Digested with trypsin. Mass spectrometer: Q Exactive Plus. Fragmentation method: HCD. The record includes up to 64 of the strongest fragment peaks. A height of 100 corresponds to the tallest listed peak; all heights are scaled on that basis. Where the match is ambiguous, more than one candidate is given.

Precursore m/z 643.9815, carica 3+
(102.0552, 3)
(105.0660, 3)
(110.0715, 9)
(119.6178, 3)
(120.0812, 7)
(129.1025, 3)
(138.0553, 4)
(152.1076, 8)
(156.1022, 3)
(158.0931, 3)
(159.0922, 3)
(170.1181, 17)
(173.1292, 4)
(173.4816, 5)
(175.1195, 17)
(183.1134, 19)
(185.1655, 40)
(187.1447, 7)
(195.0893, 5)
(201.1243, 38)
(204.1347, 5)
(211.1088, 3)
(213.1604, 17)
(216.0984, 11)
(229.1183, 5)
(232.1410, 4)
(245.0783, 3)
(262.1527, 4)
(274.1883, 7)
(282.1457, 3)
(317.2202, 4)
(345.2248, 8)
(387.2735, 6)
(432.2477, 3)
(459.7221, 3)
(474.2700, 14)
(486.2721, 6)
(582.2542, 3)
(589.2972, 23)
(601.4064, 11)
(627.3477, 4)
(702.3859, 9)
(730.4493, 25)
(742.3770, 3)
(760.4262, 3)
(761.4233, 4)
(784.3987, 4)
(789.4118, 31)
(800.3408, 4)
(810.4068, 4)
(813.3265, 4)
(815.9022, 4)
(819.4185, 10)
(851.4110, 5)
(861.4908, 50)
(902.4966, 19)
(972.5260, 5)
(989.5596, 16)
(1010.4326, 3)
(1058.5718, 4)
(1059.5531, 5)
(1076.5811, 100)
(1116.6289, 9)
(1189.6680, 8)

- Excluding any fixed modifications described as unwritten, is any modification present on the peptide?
  Yes, record oxidation on M4 and hydroxyisobutyrylation on K8.

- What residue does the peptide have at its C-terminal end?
  Arginine (R).

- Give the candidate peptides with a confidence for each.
  EVAM(ox)DDHK(hib)LSLDELGR - probable

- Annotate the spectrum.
  102.06 (a1) | 110.07 (imm. H) | 158.09 (y1-NH3) | 175.12 (y1) | 201.12 (a2) | 211.11 (b2-H2O) | 229.12 (b2) | 232.14 (y2) | 282.15 (b3-H2O) | 345.22 (y3) | 474.27 (y4) | 582.25 (int(DDHK(hib))) | 589.30 (y5) | 627.35 (y10++) | 702.39 (y6) | 742.38 (y12++) | 789.41 (y7) | 851.41 (y14++) | 902.50 (y8) | 1010.43 (b8-H2O) | 1116.63 (y9)

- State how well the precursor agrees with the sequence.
  Calculated m/z: 643.9789; error: +4.0 ppm.